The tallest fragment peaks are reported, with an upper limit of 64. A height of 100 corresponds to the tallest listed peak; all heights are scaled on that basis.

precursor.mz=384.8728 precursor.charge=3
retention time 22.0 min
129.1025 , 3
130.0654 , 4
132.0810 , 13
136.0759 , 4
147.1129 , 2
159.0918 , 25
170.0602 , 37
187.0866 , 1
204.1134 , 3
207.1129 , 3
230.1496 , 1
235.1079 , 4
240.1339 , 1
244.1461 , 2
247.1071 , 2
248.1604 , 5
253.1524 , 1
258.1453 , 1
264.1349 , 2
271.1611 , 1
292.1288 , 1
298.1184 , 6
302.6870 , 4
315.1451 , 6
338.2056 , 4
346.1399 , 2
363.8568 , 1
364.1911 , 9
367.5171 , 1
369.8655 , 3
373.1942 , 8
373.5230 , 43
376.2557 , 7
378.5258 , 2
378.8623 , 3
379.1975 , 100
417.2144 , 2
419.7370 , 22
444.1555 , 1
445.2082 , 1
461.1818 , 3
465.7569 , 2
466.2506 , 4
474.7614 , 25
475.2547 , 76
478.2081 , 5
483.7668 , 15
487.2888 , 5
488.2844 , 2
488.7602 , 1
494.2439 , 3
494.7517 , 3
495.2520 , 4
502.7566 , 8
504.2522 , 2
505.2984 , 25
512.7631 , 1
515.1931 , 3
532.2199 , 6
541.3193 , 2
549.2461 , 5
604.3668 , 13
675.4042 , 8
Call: WQYAVEKTK 99%
Molecular formula: C54H81N13O15 | Error: -0.8 ppm | Explained intensity: 70% | Neutral mass: 1151.597 Da | Order not fixed by the main ion series: none
Fragment ions: {"y1-H2O": 129.1025, "immonium Y": 136.0759, "y1": 147.1129, "immonium W": 159.0918, "internal-YA-CO": 207.1129, "y2-H2O": 230.1496, "internal-YA": 235.1079, "internal-EK-H2O": 240.1339, "y4-H2O^2": 244.1461, "y2": 248.1604, "y4^2": 253.1524, "internal-EK": 258.1453, "internal-QY-CO": 264.1349, "internal-QY": 292.1288, "b2-NH3": 298.1184, "y5^2": 302.6870, "b2": 315.1451, "y6^2": 338.2056, "y3": 376.2557, "prec-NH3^3": 379.1975, "y7^2": 419.7370, "b3-NH3": 461.1818, "y8-H2O^2": 474.7614, "y8-NH3^2": 475.2547, "b3": 478.2081, "y8^2": 483.7668, "y4-H2O": 487.2888, "b8-H2O^2": 494.7517, "y4": 505.2984, "b4-NH3": 532.2199, "b4": 549.2461, "y5": 604.3668, "y6": 675.4042}

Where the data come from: Conditions of this sample: run type: standard. The spectra were recorded with HCD fragmentation. Source: synthetic peptides.